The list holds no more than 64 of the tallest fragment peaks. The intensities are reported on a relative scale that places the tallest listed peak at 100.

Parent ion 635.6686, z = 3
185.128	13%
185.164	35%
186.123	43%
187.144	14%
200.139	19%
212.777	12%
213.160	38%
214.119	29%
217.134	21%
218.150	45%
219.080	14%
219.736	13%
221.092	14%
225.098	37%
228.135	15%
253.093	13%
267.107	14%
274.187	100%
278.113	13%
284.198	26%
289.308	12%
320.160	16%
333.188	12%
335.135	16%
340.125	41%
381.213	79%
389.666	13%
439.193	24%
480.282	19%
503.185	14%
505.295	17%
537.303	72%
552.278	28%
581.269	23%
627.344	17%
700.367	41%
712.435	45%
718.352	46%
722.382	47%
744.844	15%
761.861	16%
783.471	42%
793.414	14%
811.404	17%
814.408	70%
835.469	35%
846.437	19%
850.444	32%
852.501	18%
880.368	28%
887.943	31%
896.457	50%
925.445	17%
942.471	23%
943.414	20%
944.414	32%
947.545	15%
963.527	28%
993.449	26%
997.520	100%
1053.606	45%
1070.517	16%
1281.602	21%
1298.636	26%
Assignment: LGIVSHDLQQNYGVYAK (confident, 99%)
Mods: none | Bonds covered: 14 of 16 | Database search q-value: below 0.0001 | Taxon: Chlorobaculum tepidum
Fragment annotation: 200.139 y2-H2O, 218.150 y2, 284.198 b3, 320.160 internal-YGV, 335.135 internal-NYG, 340.125 internal-SHD, 381.213 y3, 439.193 internal-VSHD, 480.282 y4, 537.303 y5, 700.367 y6, 718.352 y12++, 722.382 b7, 761.861 y13++, 811.404 y14++, 814.408 y7, 835.469 b8, 887.943 y16-NH3++, 896.457 y16++, 925.445 y8-NH3, 942.471 y8, 963.527 b9, 1070.517 y9, 1281.602 y11-NH3, 1298.636 y11

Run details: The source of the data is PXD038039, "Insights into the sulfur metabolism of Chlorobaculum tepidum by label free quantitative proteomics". This sample is of Chlorobaculum tepidum TLS origin. The sample: material: whole cell lysate; time: 20 hours post incubation. Protein digestion was performed with trypsin. For these spectra the fragmentation method was HCD.